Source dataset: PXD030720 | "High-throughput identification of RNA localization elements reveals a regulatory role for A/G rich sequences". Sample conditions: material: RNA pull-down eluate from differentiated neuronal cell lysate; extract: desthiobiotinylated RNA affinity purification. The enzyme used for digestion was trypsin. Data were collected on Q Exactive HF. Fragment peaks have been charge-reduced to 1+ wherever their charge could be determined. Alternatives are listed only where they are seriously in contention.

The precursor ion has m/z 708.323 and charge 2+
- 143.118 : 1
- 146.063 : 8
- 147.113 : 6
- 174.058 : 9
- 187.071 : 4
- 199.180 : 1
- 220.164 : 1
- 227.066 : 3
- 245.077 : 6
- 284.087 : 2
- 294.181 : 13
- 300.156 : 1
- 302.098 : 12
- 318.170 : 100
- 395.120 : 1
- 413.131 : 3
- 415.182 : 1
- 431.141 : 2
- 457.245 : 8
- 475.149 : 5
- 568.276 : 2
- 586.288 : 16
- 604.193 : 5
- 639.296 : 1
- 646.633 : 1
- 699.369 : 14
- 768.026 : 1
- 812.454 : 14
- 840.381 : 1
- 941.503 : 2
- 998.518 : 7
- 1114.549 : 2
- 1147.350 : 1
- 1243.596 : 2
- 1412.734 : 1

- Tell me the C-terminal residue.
  Residue: lysine (K).

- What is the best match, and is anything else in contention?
  [+42.0106]-MEDGELIEYFK
Estimated confidence: firm

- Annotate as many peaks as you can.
  586.288: y4
812.454: y6
699.369: y5
294.181: y2
302.098: EDG internal
174.058: b1
457.245: y3
146.063: a1
998.518: y8
147.113: y1
245.077: ED internal
475.149: b4
604.193: b5
187.071: GE internal
227.066: ED-H2O internal
284.087: EDG-H2O internal
568.276: y4-H2O
941.503: y7
431.141: EDGE internal
415.182: DGEL internal
300.156: GEL internal

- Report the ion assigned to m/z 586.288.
  That peak, m/z 586.288, is y4: the last 4 residues (EYFK), charge 1+.

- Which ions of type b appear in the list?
  b1, b4 and b5.

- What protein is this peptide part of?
  Translation initiation factor eIF2B subunit alpha (Eif2b1, Q99LC8), residues 1 to 11.

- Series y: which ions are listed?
  y1, y2, y3, y4, y5, y6, y7 and y8.